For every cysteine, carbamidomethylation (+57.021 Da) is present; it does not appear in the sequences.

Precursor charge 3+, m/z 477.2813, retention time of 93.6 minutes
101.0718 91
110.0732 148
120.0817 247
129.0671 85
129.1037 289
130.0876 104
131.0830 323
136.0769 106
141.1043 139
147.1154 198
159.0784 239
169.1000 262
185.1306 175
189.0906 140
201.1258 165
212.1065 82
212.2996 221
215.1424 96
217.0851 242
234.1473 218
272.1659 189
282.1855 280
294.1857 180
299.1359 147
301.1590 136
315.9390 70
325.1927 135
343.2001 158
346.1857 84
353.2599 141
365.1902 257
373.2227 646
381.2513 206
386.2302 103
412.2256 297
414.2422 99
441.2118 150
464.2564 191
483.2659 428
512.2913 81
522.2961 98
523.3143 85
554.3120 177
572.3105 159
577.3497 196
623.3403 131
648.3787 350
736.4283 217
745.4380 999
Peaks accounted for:
147.1154,y1 +K
234.1473,y2 +S
365.1902,y3 +M
464.2564,y4 +V
577.3497,y5 +L
648.3787,y6 +A
745.4380,y7 +P
373.2227,y7^2
159.0784,b2 +SA
272.1659,b3 +L
343.2001,b4 +A
414.2422,b5 +A
572.3105,b7 +SA
129.1037,y1-H2O
130.0876,y1-NH3
325.1927,b4-H2O
483.2659,b6-H2O
131.0830,a2
141.1043,PA-CO internal
169.1000,PA internal
185.1306,AL internal
282.1855,ALP internal
381.2513,PALV internal
Suggested sequence: SALAASALPALVMSK
Confidence: secure, 99%
Precursor mass error: +14.7 ppm
Backbone bonds with an ion: 12 of 14
Protein: Large ribosomal subunit protein uL4 (RPL4, P36578)
Protein positions: 126-140
Protein's organism: Homo sapiens
Precursor neutral mass: 1428.822 Da
Specificity: one end was not made by the enzyme
Stretches of unproven order: S1-A2, S6-A7

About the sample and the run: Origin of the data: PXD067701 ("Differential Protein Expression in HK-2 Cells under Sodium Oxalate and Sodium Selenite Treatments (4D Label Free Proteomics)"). The sample analysed here came from Homo sapiens. Sample conditions: strain: HK-2; material: cells. Proteolysis was carried out with trypsin. Recorded with HCD fragmentation (instrument: Q Exactive).